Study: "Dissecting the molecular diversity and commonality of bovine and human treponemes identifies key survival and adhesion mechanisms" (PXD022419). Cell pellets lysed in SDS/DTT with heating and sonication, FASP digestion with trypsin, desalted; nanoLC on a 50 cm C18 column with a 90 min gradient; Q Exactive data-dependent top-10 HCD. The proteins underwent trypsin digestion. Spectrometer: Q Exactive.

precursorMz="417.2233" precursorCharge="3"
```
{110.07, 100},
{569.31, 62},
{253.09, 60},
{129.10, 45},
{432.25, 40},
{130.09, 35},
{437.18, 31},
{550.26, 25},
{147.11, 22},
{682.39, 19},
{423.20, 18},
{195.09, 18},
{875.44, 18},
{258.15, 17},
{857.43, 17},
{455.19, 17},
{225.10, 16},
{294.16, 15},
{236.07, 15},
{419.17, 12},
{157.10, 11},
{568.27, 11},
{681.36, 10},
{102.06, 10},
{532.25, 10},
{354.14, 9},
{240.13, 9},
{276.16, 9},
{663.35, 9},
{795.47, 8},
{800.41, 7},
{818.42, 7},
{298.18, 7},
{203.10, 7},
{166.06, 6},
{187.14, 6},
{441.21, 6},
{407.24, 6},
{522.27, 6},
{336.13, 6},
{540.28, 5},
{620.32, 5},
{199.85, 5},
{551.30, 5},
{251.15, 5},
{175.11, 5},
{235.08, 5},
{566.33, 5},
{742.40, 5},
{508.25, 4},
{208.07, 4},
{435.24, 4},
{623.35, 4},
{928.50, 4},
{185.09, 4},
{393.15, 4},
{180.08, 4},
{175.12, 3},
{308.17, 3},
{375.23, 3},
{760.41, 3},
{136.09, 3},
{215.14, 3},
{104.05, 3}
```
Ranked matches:
* DHTTIIHGVEK | 0.99
Mods: none
Molecular formula: C54H88N16O18
Precursor mass error: +1.5 ppm
Explained intensity: 85%
Bond coverage: 9 of 10
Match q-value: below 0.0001
Precursor neutral mass: 1248.648 Da
Marked peaks:
immonium E	102.06
immonium H	110.07
y1-H2O	129.10
y1-NH3	130.09
y1	147.11
internal GV	157.10
internal TT-CO	175.11
internal TT-H2O	185.09
internal TI-CO	187.14
internal HG	195.09
internal TT	203.10
internal TI	215.14
a2	225.10
b2-H2O	235.08
internal IH	251.15
b2	253.09
y2-H2O	258.15
y2	276.16
internal HGV	294.16
internal IHG	308.17
b3-H2O	336.13
b3	354.14
y3	375.23
internal IHGV	407.24
internal HGVE	423.20
y4	432.25
b4-H2O	437.18
b4	455.19
a5	540.28
b5-H2O	550.26
y5-H2O	551.30
b5	568.27
y5	569.31
b6-H2O	663.35
b6	681.36
y6	682.39
y7	795.47
b7-H2O	800.41
b7	818.42
b8-H2O	857.43
b8	875.44